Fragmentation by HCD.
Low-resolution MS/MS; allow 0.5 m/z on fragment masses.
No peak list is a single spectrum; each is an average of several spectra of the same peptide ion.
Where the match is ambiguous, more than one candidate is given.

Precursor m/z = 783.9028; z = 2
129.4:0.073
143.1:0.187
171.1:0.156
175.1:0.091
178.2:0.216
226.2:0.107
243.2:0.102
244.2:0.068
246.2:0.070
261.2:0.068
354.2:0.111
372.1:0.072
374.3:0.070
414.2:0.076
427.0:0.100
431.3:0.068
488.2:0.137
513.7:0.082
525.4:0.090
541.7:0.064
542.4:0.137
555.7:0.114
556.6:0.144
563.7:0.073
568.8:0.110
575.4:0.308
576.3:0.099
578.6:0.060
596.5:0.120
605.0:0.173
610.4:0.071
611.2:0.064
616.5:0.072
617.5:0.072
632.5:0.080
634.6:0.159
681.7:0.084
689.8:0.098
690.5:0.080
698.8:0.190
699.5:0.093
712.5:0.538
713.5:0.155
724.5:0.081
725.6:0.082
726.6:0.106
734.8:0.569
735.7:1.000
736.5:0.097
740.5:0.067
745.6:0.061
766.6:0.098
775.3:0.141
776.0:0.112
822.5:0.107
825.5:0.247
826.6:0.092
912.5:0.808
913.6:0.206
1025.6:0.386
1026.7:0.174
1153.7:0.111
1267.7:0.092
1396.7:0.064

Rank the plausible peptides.
AVENQLSLHSNGAAR
Confidence: 99%

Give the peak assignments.
143.1	a2+
171.1	b2+
175.1	y1+
246.2	y2+
374.3	y4+
414.2	b4+
488.2	y5+
513.7	y10++
525.4	b5-NH3+
542.4	b5+
575.4	y6+
576.3	y6+ M+1
634.6	y12++
712.5	y7+
713.5	y7+ M+1
724.5	b7-H2O+
825.5	y8+
826.6	y8+ M+1
912.5	y9+
913.6	y9+ M+1
1025.6	y10+
1026.7	y10+ M+1
1153.7	y11+
1267.7	y12+
1396.7	y13+

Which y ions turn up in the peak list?
y1, y2, y4, y5, y6, y7, y8, y9, y10, y11, y12 and y13.

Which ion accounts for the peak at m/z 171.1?
m/z 171.1 corresponds to b2+, i.e. the first 2 residues (AV), charge 1+.